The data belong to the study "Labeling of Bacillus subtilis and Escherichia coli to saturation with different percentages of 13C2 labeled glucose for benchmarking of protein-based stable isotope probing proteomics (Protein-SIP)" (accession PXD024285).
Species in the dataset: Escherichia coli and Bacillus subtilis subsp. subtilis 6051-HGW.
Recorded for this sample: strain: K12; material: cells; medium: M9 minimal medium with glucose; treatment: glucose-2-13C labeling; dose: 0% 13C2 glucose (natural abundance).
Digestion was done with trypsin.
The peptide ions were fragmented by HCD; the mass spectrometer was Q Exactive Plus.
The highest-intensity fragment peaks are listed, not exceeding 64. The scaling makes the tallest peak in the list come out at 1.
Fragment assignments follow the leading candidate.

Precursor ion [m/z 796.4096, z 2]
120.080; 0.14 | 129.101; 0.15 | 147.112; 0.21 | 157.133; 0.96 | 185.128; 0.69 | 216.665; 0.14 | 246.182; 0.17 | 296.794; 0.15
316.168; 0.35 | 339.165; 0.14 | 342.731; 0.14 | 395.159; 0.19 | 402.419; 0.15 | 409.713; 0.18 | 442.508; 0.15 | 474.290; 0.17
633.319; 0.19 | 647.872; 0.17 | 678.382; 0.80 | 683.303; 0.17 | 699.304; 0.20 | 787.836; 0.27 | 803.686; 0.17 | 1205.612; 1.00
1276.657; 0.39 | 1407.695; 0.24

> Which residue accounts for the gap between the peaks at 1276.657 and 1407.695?
With a residue mass of 131.040, methionine (M) matches the gap of 131.038.

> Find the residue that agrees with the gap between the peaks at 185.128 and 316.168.
For a gap of 131.040, the match is methionine (M), with residue mass 131.040.

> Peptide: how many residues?
15 residues long.

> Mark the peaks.
y_1 +K (147.112) | y_2 +V (246.182) | y_4 +DL (474.290) | y_6 +GF (678.382) | y_11 (1205.612) | y_12 +A (1276.657) | y_13 +M (1407.695) | b_2 +AL (185.128) | b_3 +M (316.168) | y_1-H2O (129.101) | a_2 (157.133) | imm. F (120.080)

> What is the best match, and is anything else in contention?
ALMAGNEQVGFDLVK (confident)

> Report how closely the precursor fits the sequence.
Expected m/z 796.4111; deviation -1.8 ppm.

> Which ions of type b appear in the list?
b2 and b3.

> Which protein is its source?
Deoxyribose-phosphate aldolase (deoC, Q8XB36, Escherichia coli), residues 109 to 123.